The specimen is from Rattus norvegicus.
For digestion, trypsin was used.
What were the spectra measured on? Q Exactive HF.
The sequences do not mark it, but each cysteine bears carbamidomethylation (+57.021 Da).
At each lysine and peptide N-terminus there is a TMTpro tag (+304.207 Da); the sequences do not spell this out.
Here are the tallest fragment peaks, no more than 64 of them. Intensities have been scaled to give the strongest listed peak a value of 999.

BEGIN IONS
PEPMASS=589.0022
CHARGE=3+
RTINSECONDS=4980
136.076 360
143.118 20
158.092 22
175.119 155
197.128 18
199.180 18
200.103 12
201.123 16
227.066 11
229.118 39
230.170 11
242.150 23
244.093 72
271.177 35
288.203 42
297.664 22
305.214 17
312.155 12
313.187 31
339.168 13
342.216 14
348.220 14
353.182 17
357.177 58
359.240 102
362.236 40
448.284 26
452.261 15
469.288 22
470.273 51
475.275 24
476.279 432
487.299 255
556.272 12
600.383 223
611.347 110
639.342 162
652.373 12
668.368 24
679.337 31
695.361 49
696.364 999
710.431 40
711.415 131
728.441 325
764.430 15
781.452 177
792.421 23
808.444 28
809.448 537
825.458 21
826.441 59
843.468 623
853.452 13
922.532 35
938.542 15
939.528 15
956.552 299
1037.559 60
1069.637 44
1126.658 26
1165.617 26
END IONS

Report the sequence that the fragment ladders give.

The precursor m/z of 589.0022 at charge 3+ translates to a neutral mass of 1763.985 Da.

In the y series, reading runs from the C-terminus and begins at water plus a proton (19.018):
y1 175.119: +156.101 = R
y2 288.203: +113.084 = L/I
y3 359.240: +71.037 = A
y4 487.299: +128.059 = Q
y5 600.383: +113.084 = L/I
y6 728.441: +128.058 = Q
y7 843.468: +115.027 = D
y8 956.552: +113.084 = L/I
y9 1069.637: +113.085 = L/I
y10 1126.658: +57.021 = G
Step from the last y ion to MH+: 638.33 = an unresolved gap

The b ladder begins at 1.007 (a proton) and is read from the N-terminus:
b1 362.236: +361.229 = G with the terminal +304.21
b2 476.279: +114.043 = N
b3 639.342: +163.063 = Y
b4 696.364: +57.022 = G
b5 809.448: +113.084 = L/I
b6 922.532: +113.084 = L/I
b7 1037.559: +115.027 = D
b8 1165.617: +128.058 = Q

Match = GNYGLLDQIQALR, mass (calc.) = 1763.985 Da. Telling L from I takes more than these masses.

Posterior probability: 99%
Fragment matches:
175.119  y1
288.203  y2
359.240  y3
487.299  y4
600.383  y5
728.441  y6
843.468  y7
956.552  y8
1069.637  y9
1126.658  y10
362.236  b1
476.279  b2
639.342  b3
696.364  b4
809.448  b5
922.532  b6
1037.559  b7
1165.617  b8
158.092  y1-NH3
271.177  y2-NH3
342.216  y3-NH3
469.288  y4-H2O
470.273  y4-NH3
711.415  y6-NH3
825.458  y7-H2O
826.441  y7-NH3
938.542  y8-H2O
939.528  y8-NH3
679.337  b4-NH3
792.421  b5-NH3
448.284  a2
611.347  a3
668.368  a4
781.452  a5
200.103  int. QA
201.123  int. LD-CO
229.118  int. LD
242.150  int. QI
244.093  int. DQ
313.187  int. IQA
357.177  int. LDQ
136.076  immonium Y
305.214  intact tag